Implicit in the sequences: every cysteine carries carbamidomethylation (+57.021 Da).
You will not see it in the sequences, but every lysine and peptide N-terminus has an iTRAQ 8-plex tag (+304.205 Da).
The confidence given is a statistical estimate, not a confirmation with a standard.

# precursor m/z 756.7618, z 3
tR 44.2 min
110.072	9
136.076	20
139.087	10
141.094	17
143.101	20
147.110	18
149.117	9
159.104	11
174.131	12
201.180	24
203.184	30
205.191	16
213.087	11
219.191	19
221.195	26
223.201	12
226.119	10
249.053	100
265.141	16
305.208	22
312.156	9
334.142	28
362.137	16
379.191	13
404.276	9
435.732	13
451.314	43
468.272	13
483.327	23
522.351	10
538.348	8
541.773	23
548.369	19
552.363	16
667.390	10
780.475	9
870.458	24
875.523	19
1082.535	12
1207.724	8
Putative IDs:
- HGEEIPDVVLPQQAK: high
Modified residues: only the fixed ones
Precursor neutral mass: 2267.264 Da
Order not shown by the fragments: H1-E4, P6-D7, V8-L10, P11-Q13
What each peak is: imm. H 110.072, int(PDV) 312.156, b4++ 379.191, b5++ 435.732, y1+ 451.314, y2+ 522.351, b7++ 541.773, b5+ 870.458, y5+ 875.523, b7+ 1082.535

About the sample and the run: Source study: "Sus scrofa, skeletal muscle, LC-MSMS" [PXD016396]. Species of origin: Sus scrofa domesticus. Digestion protease: trypsin. How were the spectra acquired? On Orbitrap Fusion, using HCD.